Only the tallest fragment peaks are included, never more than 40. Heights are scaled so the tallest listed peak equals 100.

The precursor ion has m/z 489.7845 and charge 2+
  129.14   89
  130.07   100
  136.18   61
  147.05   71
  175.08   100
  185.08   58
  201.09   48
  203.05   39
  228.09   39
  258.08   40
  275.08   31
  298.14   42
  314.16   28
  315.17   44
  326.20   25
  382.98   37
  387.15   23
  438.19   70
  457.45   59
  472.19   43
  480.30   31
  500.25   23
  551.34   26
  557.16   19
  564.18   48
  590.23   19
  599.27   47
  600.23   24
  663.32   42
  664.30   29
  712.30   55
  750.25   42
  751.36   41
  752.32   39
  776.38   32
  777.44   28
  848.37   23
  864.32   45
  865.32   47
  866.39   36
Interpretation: INSLIYQK
Posterior probability: 0.99
Modified residues: none
Formula: C45H75N11O13
Precursor error: -0.1 ppm
Bond coverage: 7 of 7
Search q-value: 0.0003
Taxon: Xenopus laevis
Order taken from the database: none
Labelled peaks:
| m/z | ion |
|---|---|
| 147.05 | y1 |
| 275.08 | y2 |
| 438.19 | y3 |
| 551.34 | y4 |
| 751.36 | y6 |
| 865.32 | y7 |
| 228.09 | b2 |
| 315.17 | b3 |
| 848.37 | y7-NH3 |
| 298.14 | b3-NH3 |
| 136.18 | immonium Y |

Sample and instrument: Species: Xenopus laevis. Sample conditions: material: egg extract; extract: biotinylated H3.3 N-terminal tail peptide pull-down, streptavidin beads. Proteolytic enzyme: trypsin. The mass spectrometer used was Orbitrap Fusion, with HCD as the fragmentation method. Low-resolution MS/MS; allow 0.5 m/z on fragment masses.